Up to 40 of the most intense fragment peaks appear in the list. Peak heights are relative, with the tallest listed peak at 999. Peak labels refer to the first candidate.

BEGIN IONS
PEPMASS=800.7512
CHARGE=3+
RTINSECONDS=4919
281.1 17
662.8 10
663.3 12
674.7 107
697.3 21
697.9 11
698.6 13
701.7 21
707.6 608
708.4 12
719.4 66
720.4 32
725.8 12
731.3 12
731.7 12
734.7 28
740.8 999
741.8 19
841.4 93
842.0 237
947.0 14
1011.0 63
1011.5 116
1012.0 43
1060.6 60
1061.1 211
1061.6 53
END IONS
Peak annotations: b15++ = 841.4 | y6+ = 719.4 | b19++ = 1060.6 | y6+ isotope = 720.4 | b13++ = 734.7 | b12-H2O++ = 697.3
Best match: (+304.21)-GDFEVVASGGTSGGRPLEVVY
Match probability: 0.90
Modifications: a TMTpro tag on the N-terminus
Elemental formula: C100[13C]7H167N25[15N]2O35
Share of listed intensity explained: 10%
Backbone bonds with an ion: 3 of 20
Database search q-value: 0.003
Source protein: Uncharacterized protein (KY5_6407c, A0A291QJ05)
Protein positions: 142-162
Taxon: Streptomyces formicae
Specificity: one end was not made by the enzyme
Residues the ladder does not order: G1-G13, G14-R15, P16-V19, V20-Y21

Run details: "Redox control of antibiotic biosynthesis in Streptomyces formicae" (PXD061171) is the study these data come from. Species of origin: Streptomyces formicae. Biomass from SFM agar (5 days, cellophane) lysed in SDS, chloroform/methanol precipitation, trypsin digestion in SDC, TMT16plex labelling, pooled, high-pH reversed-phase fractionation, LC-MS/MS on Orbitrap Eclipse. Sample conditions: material: whole-cell biomass; medium: SFM agar; time: 5 days growth. Proteolysis: trypsin. Tandem mass spectra were obtained on Orbitrap Eclipse by means of CID fragmentation. Fragment m/z values are accurate only to about 0.5.